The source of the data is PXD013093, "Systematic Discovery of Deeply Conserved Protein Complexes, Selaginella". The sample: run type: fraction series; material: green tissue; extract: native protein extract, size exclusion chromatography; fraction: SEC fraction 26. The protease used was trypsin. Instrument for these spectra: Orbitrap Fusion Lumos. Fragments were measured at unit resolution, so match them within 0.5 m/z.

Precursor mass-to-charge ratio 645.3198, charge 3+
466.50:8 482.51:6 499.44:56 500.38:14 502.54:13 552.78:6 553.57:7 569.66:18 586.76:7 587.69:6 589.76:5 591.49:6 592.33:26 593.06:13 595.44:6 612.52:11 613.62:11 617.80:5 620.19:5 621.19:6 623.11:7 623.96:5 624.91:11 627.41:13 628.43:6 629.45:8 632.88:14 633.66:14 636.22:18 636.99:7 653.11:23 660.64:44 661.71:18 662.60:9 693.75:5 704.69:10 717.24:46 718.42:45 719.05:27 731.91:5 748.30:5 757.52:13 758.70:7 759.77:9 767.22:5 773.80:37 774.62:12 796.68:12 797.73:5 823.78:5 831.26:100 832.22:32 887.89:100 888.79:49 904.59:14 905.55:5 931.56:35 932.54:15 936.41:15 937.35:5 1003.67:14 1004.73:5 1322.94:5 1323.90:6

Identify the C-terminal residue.
Arginine, written R.

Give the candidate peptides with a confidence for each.
HEDFVEFVTW[Dioxidation]IPLNR
Reliability: 0.90

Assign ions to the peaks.
499.44 (y4) | 931.56 (y7) | 653.11 (b10-H2O++) | 932.54 (y7 M+1) | 500.38 (y4 M+1) | 1003.67 (b8) | 904.59 (b7) | 502.54 (b8++) | 757.52 (b6) | 612.52 (y5) | 466.50 (y7++) | 758.70 (b6 M+1) | 482.51 (y4-NH3) | 595.44 (y5-NH3) | 905.55 (b7 M+1) | 1004.73 (b8 M+1) | 823.78 (b13++) | 589.76 (y9++) | 767.22 (b12++)

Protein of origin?
4,5-dioxygenase (SELMODRAFT_6301, D8R144), residues 57 to 71 (shared; other genes: 1).

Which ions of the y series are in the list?
y4, y5, y7 and y9.

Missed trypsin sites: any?
Zero.

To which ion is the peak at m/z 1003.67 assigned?
The peak at m/z 1003.67 is the ion b8, which here means the first 8 residues (HEDFVEFV), charge 1+.